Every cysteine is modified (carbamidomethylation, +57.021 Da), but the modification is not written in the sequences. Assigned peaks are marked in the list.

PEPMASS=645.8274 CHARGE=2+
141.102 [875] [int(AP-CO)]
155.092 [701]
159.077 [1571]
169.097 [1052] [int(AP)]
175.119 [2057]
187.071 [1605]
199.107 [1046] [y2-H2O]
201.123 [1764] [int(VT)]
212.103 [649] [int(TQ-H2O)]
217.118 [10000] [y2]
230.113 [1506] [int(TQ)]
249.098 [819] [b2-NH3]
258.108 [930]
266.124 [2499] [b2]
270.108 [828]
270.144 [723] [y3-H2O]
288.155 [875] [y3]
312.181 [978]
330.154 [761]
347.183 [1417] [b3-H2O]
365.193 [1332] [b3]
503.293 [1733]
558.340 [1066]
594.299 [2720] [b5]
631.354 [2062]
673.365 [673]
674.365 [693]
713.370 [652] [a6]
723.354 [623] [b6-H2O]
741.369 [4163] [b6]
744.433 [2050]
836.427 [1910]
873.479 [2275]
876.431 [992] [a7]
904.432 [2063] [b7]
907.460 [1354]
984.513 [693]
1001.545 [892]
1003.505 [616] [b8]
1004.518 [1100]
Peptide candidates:
1) HQVTQFYVAPT: 99%
Molecular formula: C60H87N15O17
Calculated monoisotopic mass: 1289.6404 Da
Explained intensity: 58%
Cleavages seen: 7 of 10
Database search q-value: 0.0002
From protein: Acetyl-coenzyme A synthetase (MMYC01_200730, A0A175WGR3)
Position in protein: 355-365
Protein's organism: Madurella mycetomatis
Order not shown by the fragments: H1-Q2, T4-Q5, P10-T11

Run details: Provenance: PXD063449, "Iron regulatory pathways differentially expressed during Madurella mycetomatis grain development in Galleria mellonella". Sample source (organism): Madurella mycetomatis. Conditions of this sample: strain: MM55; material: mycelia; treatment: iron limitation; time: 7 days; medium: iron-deplete yeast nitrogen base with glucose and glutamine, pH 6.5; extract: SDS lysate, FASP tryptic digest. Digestion enzyme: trypsin. Instrument = Q Exactive; fragmentation = HCD.